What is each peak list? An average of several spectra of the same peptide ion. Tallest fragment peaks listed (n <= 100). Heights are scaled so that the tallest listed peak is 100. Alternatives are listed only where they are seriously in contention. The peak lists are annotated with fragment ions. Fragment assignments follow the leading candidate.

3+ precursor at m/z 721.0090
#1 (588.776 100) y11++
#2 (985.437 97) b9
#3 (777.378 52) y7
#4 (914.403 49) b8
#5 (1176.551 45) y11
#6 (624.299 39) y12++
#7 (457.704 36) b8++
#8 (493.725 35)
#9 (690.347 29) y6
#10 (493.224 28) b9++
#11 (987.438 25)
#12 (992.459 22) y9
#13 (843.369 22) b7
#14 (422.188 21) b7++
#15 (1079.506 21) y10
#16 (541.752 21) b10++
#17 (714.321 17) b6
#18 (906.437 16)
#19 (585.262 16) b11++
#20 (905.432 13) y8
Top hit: SRPMNQEAAPSSQSVNQMAK, 90%
Chemical formula: C86H145N29O32S2; Calculated mass: 2160.0052 Da; Backbone bonds with an ion: 9 of 19

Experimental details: The material is from Zea mays. Precursor fragmentation: CID.